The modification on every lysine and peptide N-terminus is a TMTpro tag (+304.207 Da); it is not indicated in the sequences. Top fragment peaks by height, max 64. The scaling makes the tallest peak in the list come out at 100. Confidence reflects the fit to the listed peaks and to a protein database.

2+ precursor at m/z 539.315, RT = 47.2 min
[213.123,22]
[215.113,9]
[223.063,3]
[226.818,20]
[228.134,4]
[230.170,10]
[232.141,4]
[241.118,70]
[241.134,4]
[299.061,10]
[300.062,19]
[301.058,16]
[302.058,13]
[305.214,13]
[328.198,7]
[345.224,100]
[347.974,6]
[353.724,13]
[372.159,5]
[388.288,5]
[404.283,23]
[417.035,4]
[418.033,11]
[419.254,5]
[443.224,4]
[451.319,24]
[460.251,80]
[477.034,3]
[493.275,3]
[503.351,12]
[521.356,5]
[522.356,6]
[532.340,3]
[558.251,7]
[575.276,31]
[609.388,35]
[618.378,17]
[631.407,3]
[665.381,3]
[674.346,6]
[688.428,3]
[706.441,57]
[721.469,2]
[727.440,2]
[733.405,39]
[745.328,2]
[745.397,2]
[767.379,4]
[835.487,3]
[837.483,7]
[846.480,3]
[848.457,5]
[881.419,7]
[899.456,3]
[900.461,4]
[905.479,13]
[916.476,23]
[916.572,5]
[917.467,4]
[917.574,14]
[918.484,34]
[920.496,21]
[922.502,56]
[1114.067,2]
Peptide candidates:
1. VVN(deam)DLGR (99%)
Modifications: deamidation on N3
Share of listed intensity explained: 37%
Cleavages seen: 5 of 6
Order taken from the database: G6-R7
Peak identities: 232.141 = y2, 345.224 = y3, 460.251 = y4, 575.276 = y5, 674.346 = y6, 404.283 = b1, 503.351 = b2, 618.378 = b3, 733.405 = b4, 846.480 = b5, 215.113 = y2-NH3, 328.198 = y3-NH3, 443.224 = y4-NH3, 558.251 = y5-NH3, 305.214 = cleaved tag

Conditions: The digestion used trypsin. Acquisition instrument: Orbitrap Fusion Lumos.